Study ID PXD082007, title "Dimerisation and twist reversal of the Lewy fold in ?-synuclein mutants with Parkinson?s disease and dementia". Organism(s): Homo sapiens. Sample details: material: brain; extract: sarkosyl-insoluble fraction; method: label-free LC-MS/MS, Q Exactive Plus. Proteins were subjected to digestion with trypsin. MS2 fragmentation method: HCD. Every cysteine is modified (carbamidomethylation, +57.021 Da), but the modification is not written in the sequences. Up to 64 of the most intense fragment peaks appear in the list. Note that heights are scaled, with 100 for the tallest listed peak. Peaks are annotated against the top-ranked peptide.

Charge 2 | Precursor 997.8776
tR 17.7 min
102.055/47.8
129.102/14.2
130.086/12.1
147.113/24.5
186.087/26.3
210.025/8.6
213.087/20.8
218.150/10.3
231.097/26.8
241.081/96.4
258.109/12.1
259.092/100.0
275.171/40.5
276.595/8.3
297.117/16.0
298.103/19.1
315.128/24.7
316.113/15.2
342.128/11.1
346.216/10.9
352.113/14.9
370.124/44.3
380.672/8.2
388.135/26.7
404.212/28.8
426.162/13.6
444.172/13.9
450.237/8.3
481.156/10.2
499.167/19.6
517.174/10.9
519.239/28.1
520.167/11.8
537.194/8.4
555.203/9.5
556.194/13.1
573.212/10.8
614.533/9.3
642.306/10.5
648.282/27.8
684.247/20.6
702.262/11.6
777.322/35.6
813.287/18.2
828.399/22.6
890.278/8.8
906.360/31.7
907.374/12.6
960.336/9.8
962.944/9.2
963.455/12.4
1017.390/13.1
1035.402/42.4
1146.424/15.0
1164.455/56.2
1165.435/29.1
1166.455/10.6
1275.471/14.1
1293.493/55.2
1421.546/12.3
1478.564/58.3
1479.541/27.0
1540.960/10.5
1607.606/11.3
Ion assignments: 147.113: y1, 218.150: y2, 275.171: y3, 404.212: y4, 519.239: y5, 648.282: y6, 777.322: y7, 906.360: y8, 1035.402: y9, 1164.455: y10, 1293.493: y11, 1421.546: y12, 1478.564: y13, 1607.606: y14, 259.092: b2, 388.135: b3, 517.174: b4, 702.262: b6, 960.336: b8, 129.102: y1-H2O, 130.086: y1-NH3, 1017.390: y9-H2O, 1146.424: y10-H2O, 1275.471: y11-H2O, 241.081: b2-H2O, 370.124: b3-H2O, 499.167: b4-H2O, 556.194: b5-H2O, 684.247: b6-H2O, 813.287: b7-H2O, 102.055: a1, 231.097: a2, 186.087: internal-GQ, 258.109: internal-QE, 297.117: internal-EGQ-H2O, 298.103: internal-EEG-H2O, 315.128: internal-EGQ, 316.113: internal-EEG, 444.172: internal-EEGQ
Call: EEEEGQEEEEEEDEGAK
P(correct): 99%
Molecular formula: C77H115N19O43
Error: +0.5 ppm
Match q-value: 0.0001
Species: Homo sapiens
Order not shown by the fragments: none